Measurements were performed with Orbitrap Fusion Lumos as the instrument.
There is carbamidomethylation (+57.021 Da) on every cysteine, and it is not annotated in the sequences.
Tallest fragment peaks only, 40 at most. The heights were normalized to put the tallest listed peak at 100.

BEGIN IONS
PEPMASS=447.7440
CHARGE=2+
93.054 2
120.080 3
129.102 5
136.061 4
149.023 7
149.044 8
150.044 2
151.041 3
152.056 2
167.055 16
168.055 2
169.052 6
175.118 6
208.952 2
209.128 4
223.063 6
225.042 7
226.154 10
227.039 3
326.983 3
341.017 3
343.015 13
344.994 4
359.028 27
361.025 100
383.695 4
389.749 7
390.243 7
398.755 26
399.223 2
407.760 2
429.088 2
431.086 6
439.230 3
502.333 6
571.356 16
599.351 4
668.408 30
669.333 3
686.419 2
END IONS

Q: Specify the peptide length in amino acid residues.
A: 7 residues in total.

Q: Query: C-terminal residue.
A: Arginine, R.

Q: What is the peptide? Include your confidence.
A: KPS(+79.97)TLLR [98%]

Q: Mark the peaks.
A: y6-H3PO4 = 668.408; parent-H3PO4^2+ = 398.755; y5-H3PO4 = 571.356; b2 = 226.154; y1 = 175.118; y4 = 502.333; y6^2+ = 383.695; b2-NH3 = 209.128; parent-NH3^2+ = 439.230; y5 = 669.333

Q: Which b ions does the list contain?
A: b2.

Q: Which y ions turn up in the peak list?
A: y1, y4, y5 and y6.

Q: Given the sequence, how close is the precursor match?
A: Against the calculated m/z of 447.7441, the error is -0.1 ppm.

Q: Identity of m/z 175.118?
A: The identity of the m/z 175.118 peak is y1: the last residue (R), charge 1+.